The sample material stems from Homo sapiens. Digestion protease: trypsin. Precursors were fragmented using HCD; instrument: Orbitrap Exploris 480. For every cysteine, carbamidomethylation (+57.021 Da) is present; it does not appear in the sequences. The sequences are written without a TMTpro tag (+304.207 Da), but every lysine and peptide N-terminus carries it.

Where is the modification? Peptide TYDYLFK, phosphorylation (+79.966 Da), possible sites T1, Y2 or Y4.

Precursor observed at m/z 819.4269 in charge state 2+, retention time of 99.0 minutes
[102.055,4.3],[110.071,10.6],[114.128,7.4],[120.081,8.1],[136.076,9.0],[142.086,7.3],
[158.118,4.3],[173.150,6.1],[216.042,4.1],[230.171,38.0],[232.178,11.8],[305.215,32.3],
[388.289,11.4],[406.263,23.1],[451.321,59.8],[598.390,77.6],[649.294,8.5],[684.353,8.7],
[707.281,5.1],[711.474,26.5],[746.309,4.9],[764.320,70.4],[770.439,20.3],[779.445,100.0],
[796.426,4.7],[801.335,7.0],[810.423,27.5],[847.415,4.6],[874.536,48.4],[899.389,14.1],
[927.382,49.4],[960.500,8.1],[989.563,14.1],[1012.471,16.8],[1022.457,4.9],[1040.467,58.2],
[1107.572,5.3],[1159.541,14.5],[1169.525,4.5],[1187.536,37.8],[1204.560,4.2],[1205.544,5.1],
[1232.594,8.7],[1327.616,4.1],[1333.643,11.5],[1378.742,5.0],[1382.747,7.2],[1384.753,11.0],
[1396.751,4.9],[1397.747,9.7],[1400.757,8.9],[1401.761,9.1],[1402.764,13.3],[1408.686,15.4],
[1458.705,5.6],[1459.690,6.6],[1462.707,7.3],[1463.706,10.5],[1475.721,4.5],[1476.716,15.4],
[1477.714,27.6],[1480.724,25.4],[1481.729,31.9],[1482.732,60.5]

TY[+79.9663]DYLFK, with Y2 as the site. b1 at 406.263 and y6 at 1232.594: consistent with Y2, not with T1. Y2, not Y4, is consistent with b3 at 764.320, y4 at 874.536 and y5 at 989.563.

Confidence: 99%
What each peak is: immonium F 120.081; immonium Y 136.076; immonium Y(ph) 216.042; cleaved tag 305.215; b1 406.263; y1 451.321; y2 598.390; b2 649.294; y3 711.474; b3-H2O 746.309; b3 764.320; prec-H3PO4^2+ 770.439; prec-H2O^2+ 810.423; y4 874.536; a4 899.389; b4 927.382; y5 989.563; a5 1012.471; b5-H2O 1022.457; b5 1040.467; a6 1159.541; b6-H2O 1169.525; b6 1187.536; y6 1232.594